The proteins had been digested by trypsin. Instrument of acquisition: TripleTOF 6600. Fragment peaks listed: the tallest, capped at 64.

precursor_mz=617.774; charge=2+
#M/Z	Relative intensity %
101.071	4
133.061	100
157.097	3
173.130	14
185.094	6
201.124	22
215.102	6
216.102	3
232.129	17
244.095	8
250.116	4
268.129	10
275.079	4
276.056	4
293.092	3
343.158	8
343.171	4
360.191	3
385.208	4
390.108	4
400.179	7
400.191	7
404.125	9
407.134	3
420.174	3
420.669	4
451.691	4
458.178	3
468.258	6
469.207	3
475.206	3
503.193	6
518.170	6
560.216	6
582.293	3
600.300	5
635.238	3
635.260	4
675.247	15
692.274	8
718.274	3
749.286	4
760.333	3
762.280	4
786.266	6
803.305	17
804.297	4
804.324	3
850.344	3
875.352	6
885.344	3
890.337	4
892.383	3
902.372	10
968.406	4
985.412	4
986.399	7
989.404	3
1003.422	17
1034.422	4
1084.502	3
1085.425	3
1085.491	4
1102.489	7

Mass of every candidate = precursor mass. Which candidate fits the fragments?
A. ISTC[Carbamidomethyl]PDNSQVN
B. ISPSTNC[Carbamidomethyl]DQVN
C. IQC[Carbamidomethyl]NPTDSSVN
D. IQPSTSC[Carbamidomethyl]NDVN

Select B (ISPSTNC[Carbamidomethyl]DQVN). Matched b and y fragment ions: 8 for A, 15 for B, 4 for C and 4 for D.

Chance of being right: 99%
Explained peaks: 133.061 y1, 201.124 b2, 232.129 y2, 1003.422 b9, 675.247 int PSTNC[Carbamidomethyl]D, 173.130 a2, 404.125 int C[Carbamidomethyl]DQ, 343.158 y3-NH3, 244.095 int DQ, 1102.489 b10, 986.399 b9-NH3, 400.179 int PSTN, 518.170 int NC[Carbamidomethyl]DQ, 875.352 b8, 560.216 int PSTNC[Carbamidomethyl], 185.094 int SP, 215.102 y2-NH3, 503.193 int C[Carbamidomethyl]DQV, 600.300 b6, 385.208 b4, 985.412 b9-H2O, 101.071 Imm-Q, 390.108 int NC[Carbamidomethyl]D, 1034.422 y9, 749.286 y6, 275.079 int NC[Carbamidomethyl], 635.238 y5, 216.102 int TN, 475.206 y4, 760.333 b7, 850.344 y7, 458.178 y4-NH3, 157.097 int SP-CO, 360.191 y3, 582.293 b6-H2O